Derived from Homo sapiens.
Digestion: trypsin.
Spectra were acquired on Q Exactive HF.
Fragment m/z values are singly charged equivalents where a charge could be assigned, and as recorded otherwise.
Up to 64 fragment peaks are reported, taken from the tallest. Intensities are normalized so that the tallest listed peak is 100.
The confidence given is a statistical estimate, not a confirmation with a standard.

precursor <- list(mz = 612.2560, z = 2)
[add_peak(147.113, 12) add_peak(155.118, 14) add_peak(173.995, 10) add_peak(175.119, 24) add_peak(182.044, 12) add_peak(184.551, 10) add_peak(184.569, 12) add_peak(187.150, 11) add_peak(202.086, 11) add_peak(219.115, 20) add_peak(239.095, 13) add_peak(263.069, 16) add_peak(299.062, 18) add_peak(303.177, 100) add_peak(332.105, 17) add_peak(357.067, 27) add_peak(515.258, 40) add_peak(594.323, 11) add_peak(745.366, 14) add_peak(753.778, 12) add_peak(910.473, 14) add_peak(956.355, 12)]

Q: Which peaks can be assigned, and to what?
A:
175.12 y1
303.18 y2
515.26 y4
745.37 y6
332.11 b3
263.07 DM[+15.9949] internal

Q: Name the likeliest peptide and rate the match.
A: TDDM[+15.9949]MVPDQR
Reliability: 0.95

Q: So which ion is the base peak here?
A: m/z: 303.177 | Ion: y2 | Description: the last 2 residues (QR), charge 1+

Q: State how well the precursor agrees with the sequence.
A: Calc. m/z 612.2552, error +1.3 ppm.